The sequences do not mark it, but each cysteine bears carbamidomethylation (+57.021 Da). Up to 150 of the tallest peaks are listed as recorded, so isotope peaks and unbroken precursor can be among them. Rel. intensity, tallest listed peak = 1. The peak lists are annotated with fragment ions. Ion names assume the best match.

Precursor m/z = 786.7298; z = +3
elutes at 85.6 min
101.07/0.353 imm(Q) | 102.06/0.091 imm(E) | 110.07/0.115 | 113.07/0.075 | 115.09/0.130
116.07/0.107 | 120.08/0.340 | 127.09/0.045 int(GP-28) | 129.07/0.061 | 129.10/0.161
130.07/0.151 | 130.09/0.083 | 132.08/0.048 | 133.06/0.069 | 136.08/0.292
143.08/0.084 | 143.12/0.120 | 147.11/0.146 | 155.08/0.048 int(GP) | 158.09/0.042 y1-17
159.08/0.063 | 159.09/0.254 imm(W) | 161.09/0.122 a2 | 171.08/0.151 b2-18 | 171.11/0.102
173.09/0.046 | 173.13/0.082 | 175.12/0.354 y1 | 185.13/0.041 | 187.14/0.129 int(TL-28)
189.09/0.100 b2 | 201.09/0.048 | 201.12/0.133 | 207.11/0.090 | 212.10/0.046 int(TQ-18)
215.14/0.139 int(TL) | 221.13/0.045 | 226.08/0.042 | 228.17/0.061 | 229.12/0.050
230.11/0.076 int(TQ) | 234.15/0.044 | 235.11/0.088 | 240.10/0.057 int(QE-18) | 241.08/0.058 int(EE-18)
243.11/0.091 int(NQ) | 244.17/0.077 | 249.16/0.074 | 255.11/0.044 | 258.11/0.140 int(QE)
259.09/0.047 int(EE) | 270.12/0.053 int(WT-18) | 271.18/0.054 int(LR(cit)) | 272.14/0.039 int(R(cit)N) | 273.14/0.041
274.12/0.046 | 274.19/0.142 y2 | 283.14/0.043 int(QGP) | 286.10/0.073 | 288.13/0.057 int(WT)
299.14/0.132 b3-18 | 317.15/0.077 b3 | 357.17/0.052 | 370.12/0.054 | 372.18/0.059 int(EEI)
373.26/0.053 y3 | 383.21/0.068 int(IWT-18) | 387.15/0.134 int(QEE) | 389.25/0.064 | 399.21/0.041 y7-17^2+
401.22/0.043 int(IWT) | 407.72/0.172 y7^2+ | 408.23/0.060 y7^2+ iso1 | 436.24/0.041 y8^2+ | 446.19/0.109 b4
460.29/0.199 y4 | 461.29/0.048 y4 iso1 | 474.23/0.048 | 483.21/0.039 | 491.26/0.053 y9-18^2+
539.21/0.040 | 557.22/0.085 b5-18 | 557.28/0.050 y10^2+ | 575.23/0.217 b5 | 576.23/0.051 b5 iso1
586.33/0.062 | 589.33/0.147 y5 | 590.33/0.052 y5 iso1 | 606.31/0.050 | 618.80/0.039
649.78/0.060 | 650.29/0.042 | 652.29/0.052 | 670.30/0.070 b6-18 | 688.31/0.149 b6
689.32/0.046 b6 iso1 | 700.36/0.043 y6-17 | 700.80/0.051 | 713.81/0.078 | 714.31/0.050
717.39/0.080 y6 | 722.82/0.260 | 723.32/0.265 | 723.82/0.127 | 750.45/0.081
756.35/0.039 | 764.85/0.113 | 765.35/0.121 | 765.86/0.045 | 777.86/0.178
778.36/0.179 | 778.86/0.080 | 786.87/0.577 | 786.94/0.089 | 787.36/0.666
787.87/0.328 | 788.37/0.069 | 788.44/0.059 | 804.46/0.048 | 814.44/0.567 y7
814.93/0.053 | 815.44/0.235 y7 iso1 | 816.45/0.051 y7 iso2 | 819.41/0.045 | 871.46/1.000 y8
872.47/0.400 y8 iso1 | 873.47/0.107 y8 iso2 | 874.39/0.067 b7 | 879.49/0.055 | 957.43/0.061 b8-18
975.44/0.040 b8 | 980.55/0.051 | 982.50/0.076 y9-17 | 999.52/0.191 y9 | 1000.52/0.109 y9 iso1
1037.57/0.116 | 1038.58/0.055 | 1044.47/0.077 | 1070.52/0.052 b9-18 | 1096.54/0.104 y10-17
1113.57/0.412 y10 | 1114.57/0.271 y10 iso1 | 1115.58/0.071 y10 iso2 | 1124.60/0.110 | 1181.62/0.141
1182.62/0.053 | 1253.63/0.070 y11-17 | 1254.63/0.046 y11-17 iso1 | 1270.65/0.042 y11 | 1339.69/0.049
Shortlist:
1) STQEEIWTLR(cit)NQGPQESVVR (confidence 99%)
Elemental formula: C100H160N30O36 | Calculated monoisotopic mass: 2357.1612 Da | Error: +2.7 ppm | Backbone bonds with an ion: 18 of 19 | Neutral mass: 2357.168 Da

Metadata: The sample originates from Homo sapiens. Sample conditions: material: saliva; clinical group: healthy; fraction: 7. Digested with trypsin. Fragmentation technique: HCD.